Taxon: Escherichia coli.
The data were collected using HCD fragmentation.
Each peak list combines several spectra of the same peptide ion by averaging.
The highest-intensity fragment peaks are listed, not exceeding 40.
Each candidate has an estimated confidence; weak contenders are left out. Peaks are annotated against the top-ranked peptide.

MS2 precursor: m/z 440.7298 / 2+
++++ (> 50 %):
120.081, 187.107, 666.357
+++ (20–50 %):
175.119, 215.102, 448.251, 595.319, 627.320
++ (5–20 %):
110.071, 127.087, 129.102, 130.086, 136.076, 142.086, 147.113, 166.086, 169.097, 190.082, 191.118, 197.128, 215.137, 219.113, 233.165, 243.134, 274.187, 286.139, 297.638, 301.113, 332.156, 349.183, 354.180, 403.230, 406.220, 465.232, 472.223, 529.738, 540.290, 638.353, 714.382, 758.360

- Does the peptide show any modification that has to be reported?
  No, none.

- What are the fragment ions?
  175.119 y1 | 349.183 y3 | 448.251 y4 | 595.319 y5 | 666.357 y6 | 215.102 b2 | 286.139 b3 | 332.156 y3-NH3 | 187.107 a2 | 191.118 int AF-CO | 219.113 int AF | 120.081 imm F

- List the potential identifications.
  {"DVAFVSSR": "99%"}

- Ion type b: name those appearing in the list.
  b2 and b3.

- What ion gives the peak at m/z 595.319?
  What appears at m/z 595.319 is y5, namely the last 5 residues (FVSSR), charge 1+.